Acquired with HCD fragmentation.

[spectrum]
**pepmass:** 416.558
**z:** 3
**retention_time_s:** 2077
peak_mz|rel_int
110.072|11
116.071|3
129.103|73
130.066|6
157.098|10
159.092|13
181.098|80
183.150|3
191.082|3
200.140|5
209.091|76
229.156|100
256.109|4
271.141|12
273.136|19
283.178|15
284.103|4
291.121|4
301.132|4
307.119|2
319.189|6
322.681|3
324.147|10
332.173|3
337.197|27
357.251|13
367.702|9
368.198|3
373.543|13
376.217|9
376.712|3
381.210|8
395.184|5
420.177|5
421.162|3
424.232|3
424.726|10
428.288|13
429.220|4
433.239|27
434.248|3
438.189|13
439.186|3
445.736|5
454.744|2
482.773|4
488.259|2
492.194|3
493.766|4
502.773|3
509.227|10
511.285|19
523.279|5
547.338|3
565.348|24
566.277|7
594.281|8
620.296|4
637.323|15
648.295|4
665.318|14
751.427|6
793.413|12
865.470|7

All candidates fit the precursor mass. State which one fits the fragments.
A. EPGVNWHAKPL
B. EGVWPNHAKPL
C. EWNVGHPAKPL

Choice A, EPGVNWHAKPL. Number of matched b and y ions: 11 for A, 5 for B and 3 for C.

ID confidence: confident, 99%
Explained peaks: 229.16 y2, 357.25 y3, 428.29 y4, 565.35 y5, 283.18 y5++, 751.43 y6, 376.22 y6++, 865.47 y7, 433.24 y7++, 482.77 y8++, 511.29 y9++, 373.54 y10+++, 367.70 y6-NH3++, 424.73 y7-NH3++, 502.77 y9-NH3++, 209.09 b2-H2O, 129.10 internal GV-CO, 157.10 internal GV, 200.14 internal AK, 271.14 internal GVN, 273.14 internal NW-CO, 301.13 internal NW, 324.15 internal WH, 337.20 internal HAK, 395.18 internal WHA, 438.19 internal NWH, 509.23 internal NWHA, 523.28 internal WHAK, 110.07 imm. H, 159.09 imm. W